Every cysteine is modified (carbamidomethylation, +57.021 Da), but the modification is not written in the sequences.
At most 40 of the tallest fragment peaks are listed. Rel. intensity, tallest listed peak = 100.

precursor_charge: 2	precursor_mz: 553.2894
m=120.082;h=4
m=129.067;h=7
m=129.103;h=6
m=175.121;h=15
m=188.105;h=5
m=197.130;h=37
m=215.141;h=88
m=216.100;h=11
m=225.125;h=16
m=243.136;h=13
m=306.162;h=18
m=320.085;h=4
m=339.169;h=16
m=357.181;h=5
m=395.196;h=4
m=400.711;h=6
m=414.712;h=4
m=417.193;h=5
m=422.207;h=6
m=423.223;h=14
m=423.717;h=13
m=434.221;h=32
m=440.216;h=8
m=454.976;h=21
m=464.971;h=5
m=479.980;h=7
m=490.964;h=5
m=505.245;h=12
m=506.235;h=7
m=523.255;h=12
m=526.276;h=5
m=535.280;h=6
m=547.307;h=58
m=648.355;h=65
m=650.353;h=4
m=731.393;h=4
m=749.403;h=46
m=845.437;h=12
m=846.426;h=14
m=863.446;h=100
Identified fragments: y1 175.121; int. NT-CO 188.105; a2 215.141; int. NT 216.100; b2-H2O 225.125; b2 243.136; y2 306.162; b3-H2O 339.169; b3 357.181; y3-NH3 417.193; y7-H2O++ 423.223; y7-NH3++ 423.717; y3 434.221; b4-H2O 440.216; y4 547.307; y5 648.355; y6-H2O 731.393; y6 749.403; y7-H2O 845.437; y7-NH3 846.426; y7 863.446
Peptide: EINTTLQMR
How sure: confident
Alternative assignments: -
Formula: C45H80N14O16S; Calculated mass: 1104.5597 Da; Cleavages seen: 7 of 8; Protein match: Calcium uptake protein 2, mitochondrial (MICU2, Q8IYU8); Protein positions: 229-237; Organism: Homo sapiens; Residues the ladder does not order: E1-I2

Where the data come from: Taxon: Homo sapiens. The spectra were recorded with HCD fragmentation.